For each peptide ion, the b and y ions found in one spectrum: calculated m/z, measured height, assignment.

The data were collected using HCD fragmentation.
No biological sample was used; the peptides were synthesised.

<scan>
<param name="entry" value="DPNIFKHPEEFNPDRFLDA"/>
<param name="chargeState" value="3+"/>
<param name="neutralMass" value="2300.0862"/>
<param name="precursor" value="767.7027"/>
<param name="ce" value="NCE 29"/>
<mass_to_charge>931.447 833.415 725.336 327.130 947.458 734.846 417.211 1045.010 987.989 440.214 213.087 205.082 677.825 1094.526 604.291 793.865 857.913 539.769 621.336 1223.569 1449.664 736.362 587.282</mass_to_charge>
<rel>100 94 49 43 38 32 31 31 29 28 24 22 22 22 21 19 18 15 13 13 13 10 9</rel>
<ion>"y15^2+" "y7" "y12^2+" "b3" "y8" "b12^2+" "y7^2+" "y17^2+" "y16^2+" "b4" "b2" "y2" "b11^2+" "y9" "b10^2+" "y13^2+" "y14^2+" "b9^2+" "y5" "y10" "y12" "y6" "b5"</ion>
</scan>

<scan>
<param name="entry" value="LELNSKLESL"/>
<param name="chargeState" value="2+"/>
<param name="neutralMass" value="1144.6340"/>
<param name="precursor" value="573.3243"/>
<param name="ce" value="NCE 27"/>
<mass_to_charge>243.134 903.515 790.430 219.134 676.388 927.515 685.388 1032.557 132.102 1014.547 356.218 452.261 589.356 798.472 507.777 470.261 348.177 464.261 516.782 461.261</mass_to_charge>
<rel>100 87 41 31 21 19 15 14 11 11 9 9 7 6 5 4 2 2 2 1</rel>
<ion>"b2" "y8" "y7" "y2" "y6" "b8" "b6" "y9" "y1" "b9" "b3" "y8^2+" "y5" "b7" "b9^2+" "b4" "y3" "b8^2+" "y9^2+" "y4"</ion>
</scan>

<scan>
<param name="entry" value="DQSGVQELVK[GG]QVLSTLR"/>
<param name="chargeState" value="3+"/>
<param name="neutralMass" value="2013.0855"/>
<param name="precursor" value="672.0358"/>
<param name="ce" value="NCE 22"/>
<mass_to_charge>886.007 589.367 244.093 842.491 476.283 713.370 529.819 663.836 764.446 688.435 956.468 816.494 579.354 331.125 599.807 487.215 769.912 813.981 857.400 389.251 635.896 700.417 744.316 1058.632 175.119 288.203 388.146 615.273 408.751 813.428 1157.700 1198.606</mass_to_charge>
<rel>100 44 33 24 20 20 19 16 15 12 12 11 8 6 6 5 5 5 5 4 4 4 3 3 2 2 2 2 1 1 1 1</rel>
<ion>"y15^2+" "y5" "b2" "y14^2+" "y4" "b12^2+" "y8^2+" "b11^2+" "y12^2+" "y6" "b9" "y7" "y9^2+" "b3" "b10^2+" "b5" "b13^2+" "y13^2+" "b8" "y3" "y10^2+" "y11^2+" "b7" "y8" "y1" "y2" "b4" "b6" "y7^2+" "b14^2+" "y9" "b10"</ion>
</scan>

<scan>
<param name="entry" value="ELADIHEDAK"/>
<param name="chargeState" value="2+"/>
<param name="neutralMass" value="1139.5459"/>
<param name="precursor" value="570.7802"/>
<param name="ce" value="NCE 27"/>
<mass_to_charge>898.427 218.150 599.278 449.717 827.389 923.411 243.134 712.362 506.259 462.219 147.113 356.685 414.198 333.177 429.198 994.448 679.341 314.171 808.384 1011.511 542.282 300.143</mass_to_charge>
<rel>100 96 55 47 42 35 32 31 22 19 15 12 12 10 9 8 6 4 4 4 3 2</rel>
<ion>"y8" "y2" "y5" "y8^2+" "y7" "b8" "b2" "y6" "y9^2+" "y4" "y1" "y6^2+" "y7^2+" "y3" "b4" "b9" "b6" "b3" "b7" "y9" "b5" "y5^2+"</ion>
</scan>

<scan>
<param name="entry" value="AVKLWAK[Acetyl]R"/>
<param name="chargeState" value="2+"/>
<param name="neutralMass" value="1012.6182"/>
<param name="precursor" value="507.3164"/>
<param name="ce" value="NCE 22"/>
<mass_to_charge>422.264 602.341 715.425 412.292 843.520 416.262 299.208 171.113 471.798 598.371 175.119 839.514 345.224 669.408</mass_to_charge>
<rel>100 67 61 31 18 16 12 8 8 8 4 4 3 3</rel>
<ion>"y6^2+" "y4" "y5" "b4" "y6" "y3" "b3" "b2" "y7^2+" "b5" "y1" "b7" "y2" "b6"</ion>
</scan>

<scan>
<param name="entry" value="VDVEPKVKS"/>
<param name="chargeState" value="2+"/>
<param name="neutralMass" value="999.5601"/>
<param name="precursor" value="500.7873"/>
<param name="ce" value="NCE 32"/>
<mass_to_charge>234.145 558.361 215.103 901.499 443.214 786.472 687.404 767.430 314.171 333.213 668.361 451.253 393.740 279.684 106.050 461.308 334.684 384.219 540.266 895.525</mass_to_charge>
<rel>100 100 52 46 45 29 23 21 18 17 17 15 11 6 5 5 3 3 3 2</rel>
<ion>"y2" "y5" "b2" "y8" "b4" "y7" "y6" "b7" "b3" "y3" "b6" "y8^2+" "y7^2+" "y5^2+" "y1" "y4" "b6^2+" "b7^2+" "b5" "b8"</ion>
</scan>

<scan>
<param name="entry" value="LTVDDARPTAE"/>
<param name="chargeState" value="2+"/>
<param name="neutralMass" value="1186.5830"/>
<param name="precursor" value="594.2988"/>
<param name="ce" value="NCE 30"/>
<mass_to_charge>973.458 874.390 215.139 644.336 759.363 1074.506 771.400 417.198 573.299 148.060 219.098 487.233 969.500 544.261 1040.537</mass_to_charge>
<rel>100 93 56 41 35 24 11 10 10 8 7 7 5 3 2</rel>
<ion>"y9" "y8" "b2" "y6" "y7" "y10" "b7" "y4" "y5" "y1" "y2" "y9^2+" "b9" "b5" "b10"</ion>
</scan>

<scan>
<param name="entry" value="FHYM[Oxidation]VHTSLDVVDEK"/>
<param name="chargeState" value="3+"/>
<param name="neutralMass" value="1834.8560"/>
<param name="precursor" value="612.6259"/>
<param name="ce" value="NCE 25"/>
<mass_to_charge>776.372 285.135 780.861 276.155 624.279 1005.510 416.184 673.814 904.462 147.113 466.708 589.319 704.346 694.840 391.182 448.198 510.224 571.788 817.430 844.901 845.383 621.322 694.302 723.348 831.361</mass_to_charge>
<rel>100 51 47 35 30 21 19 16 14 12 12 12 12 9 7 7 7 7 7 7 7 2 2 2 2</rel>
<ion>"y13^2+" "b2" "b13^2+" "y2" "b10^2+" "y9" "b6^2+" "b11^2+" "y8" "y1" "b7^2+" "y5" "y6" "y12^2+" "y3" "b3" "b8^2+" "y10^2+" "y7" "y14^2+" "b14^2+" "y11^2+" "b5" "b12^2+" "b6"</ion>
</scan>

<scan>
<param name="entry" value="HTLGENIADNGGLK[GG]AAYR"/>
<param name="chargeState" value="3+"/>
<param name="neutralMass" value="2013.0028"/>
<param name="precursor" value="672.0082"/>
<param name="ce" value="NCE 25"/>
<mass_to_charge>652.305 480.257 722.394 765.389 239.114 949.521 951.453 1178.591 888.455 409.219 1179.539 475.264 836.426 892.500 532.286 1249.628 561.762 338.182 938.979 835.478 1063.564 383.198 175.119 589.799 831.913 361.701 446.754 625.318 1065.496 418.243 538.262 590.273 1292.623 767.884 1122.517 418.717 326.656 352.198 476.230 803.403</mass_to_charge>
<rel>100 84 84 59 55 51 49 49 47 42 35 34 34 34 32 31 29 28 28 25 25 22 20 20 20 19 18 18 18 17 15 15 14 13 13 11 8 7 7 7</rel>
<ion>"b6" "y4" "y5" "b7" "b2" "y8" "b9" "y10" "y16^2+" "y3" "b12" "y8^2+" "b8" "y7" "y9^2+" "y11" "b11^2+" "y2" "y17^2+" "y6" "y9" "b7^2+" "y1" "y10^2+" "y15^2+" "y5^2+" "y7^2+" "y11^2+" "b10" "y6^2+" "b5" "b12^2+" "b13" "b14^2+" "b11" "b8^2+" "b6^2+" "b3" "b9^2+" "y14^2+"</ion>
</scan>